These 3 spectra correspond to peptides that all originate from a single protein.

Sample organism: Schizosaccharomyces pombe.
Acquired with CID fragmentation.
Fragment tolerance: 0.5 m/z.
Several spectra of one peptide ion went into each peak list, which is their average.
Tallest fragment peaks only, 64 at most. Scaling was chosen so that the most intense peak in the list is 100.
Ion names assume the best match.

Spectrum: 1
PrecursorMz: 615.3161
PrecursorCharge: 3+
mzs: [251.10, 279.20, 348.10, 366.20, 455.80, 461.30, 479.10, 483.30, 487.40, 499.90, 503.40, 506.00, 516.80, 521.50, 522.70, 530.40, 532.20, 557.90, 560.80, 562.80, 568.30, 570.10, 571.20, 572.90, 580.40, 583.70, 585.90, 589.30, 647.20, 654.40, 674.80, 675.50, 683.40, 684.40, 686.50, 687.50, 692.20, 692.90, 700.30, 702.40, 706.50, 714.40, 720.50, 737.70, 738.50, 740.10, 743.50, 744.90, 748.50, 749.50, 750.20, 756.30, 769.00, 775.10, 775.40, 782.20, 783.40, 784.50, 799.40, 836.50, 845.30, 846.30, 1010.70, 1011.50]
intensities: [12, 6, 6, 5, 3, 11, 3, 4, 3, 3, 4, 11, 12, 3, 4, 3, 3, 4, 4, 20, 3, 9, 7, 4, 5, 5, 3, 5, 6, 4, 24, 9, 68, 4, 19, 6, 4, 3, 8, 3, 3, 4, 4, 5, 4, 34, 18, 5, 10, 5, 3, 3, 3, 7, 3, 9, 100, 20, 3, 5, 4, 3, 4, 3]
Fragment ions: y14^2 783.40, y12^2 683.40, y13^2 740.10, y12-H2O^2 or y12-NH3^2 674.80, y10^2 562.80, y6 686.50, a2 251.10, y14-H2O^3 516.80, y9^2 506.00, b4-H2O 461.30, b2 279.20, y6+i 687.50, b3 366.20, y9 1010.70, b6 720.50, y7 799.40
Leading candidate: DYSIQINPNLPFSHAK
Confidence in the match: 99%

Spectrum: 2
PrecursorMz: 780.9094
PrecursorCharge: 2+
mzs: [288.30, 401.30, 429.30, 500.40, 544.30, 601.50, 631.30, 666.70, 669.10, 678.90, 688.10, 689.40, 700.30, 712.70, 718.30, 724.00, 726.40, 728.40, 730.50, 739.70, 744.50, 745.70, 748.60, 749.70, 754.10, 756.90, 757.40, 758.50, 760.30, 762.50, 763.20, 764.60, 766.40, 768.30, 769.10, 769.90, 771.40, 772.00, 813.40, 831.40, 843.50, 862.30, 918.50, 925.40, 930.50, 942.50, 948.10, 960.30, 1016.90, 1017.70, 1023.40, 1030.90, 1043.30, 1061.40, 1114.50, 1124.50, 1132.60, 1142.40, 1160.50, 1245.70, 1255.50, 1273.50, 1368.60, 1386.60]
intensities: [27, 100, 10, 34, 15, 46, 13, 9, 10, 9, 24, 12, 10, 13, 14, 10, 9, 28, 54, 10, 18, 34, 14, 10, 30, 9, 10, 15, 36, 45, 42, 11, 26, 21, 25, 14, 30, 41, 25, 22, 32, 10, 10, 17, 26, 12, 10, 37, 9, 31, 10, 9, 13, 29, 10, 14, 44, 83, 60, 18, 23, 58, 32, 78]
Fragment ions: y3 401.30, b11-H2O 1142.40, b13 1386.60, b11 1160.50, b12 1273.50, y6 730.50, y5 601.50, y10 1132.60, parent-H2O^2 772.00, b9 960.30, y4 500.40, b13-H2O 1368.60, y7 843.50, y9 1017.70, b10 1061.40, y2 288.30, y8 930.50, b8-H2O 813.40, y12^2 688.10, b12-H2O 1255.50, b8 831.40, y11 1245.70, b5 544.30, b7 718.30, b10-H2O 1043.30, b6 631.30, b9-H2O 942.50, b4 429.30, y10-H2O 1114.50, b7-H2O 700.30
Leading candidate: DAELDSSLETVLIR
Confidence in the match: 99%

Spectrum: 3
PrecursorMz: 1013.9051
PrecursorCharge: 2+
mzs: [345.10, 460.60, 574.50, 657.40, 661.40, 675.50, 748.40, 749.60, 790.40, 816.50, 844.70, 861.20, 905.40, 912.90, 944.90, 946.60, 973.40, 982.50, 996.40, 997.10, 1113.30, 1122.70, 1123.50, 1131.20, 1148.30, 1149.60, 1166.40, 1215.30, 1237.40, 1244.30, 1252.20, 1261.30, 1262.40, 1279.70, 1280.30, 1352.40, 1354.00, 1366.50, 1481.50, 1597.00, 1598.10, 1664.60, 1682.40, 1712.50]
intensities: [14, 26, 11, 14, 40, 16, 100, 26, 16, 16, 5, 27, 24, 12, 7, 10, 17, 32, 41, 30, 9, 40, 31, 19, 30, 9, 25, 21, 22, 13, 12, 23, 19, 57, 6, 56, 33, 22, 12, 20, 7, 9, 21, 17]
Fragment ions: y7 748.40, b11 1279.70, y12 1352.40, y6 661.40, y10 1122.70, y10+i 1123.50, b10-H2O 1148.30, y8 861.20, y7+i 749.60, b10 1166.40, b8 905.40, y11 1237.40, b12 1366.50, b15 1682.40, b6 675.50, b7 790.40, y3 345.10, b6-H2O 657.40, y13 1481.50, y16^2 912.90, y5 574.50, b15-H2O 1664.60, y8-NH3 844.70
Leading candidate: DSLDDEDDNM(ox)ISSNDPTK
Confidence in the match: 99%

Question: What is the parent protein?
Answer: Uncharacterized protein PB2B4.07 (SPAPB2B4.07, Q9HDW4).

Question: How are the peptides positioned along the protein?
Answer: DSLDDEDDNMISSNDPTK (129-146), DAELDSSLETVLIR (163-176), DYSIQINPNLPFSHAK (183-198).

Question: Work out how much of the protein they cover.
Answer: Coverage by residue: 48 of 239 (20%).